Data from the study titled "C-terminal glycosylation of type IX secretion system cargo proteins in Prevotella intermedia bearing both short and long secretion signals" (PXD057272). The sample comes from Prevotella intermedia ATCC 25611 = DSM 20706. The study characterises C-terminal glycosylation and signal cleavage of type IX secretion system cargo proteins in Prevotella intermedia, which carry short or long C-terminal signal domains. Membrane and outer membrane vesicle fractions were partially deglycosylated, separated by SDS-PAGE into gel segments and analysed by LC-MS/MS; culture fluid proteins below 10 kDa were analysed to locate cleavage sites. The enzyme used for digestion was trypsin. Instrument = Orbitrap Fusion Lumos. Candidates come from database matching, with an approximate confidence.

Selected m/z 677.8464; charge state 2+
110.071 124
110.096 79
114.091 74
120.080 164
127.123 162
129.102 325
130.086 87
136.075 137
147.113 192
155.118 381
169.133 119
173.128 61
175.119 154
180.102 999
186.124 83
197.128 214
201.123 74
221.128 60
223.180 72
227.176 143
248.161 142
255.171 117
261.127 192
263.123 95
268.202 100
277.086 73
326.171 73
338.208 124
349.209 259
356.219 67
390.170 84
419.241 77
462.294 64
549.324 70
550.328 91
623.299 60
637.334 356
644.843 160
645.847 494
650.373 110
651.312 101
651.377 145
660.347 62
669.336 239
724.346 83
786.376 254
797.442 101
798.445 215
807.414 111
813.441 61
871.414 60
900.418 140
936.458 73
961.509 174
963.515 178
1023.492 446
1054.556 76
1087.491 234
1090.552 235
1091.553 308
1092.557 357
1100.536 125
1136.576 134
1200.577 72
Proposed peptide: (+26.02)-KLSEFTGM(+15.99)PFR, 0.85
Monoisotopic mass: 1353.6751 Da
Mass error: +2.3 ppm
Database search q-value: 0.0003
Organism: Prevotella intermedia
Annotation: {"imm(F)": 120.080, "a1": 127.123, "b1": 155.118, "y1": 175.119, "b2": 268.202, "b3-NH3": 338.208, "y3": 419.241, "y5": 623.299, "prec-CH4SO^2": 645.847, "y6-CH4SO": 660.347, "prec-NH3^2": 669.336, "y6": 724.346, "y7-CH4SO": 807.414, "y7": 871.414, "b8": 936.458, "y9-CH4SO": 1023.492, "y9": 1087.491, "y10-CH4SO": 1136.576, "y10": 1200.577}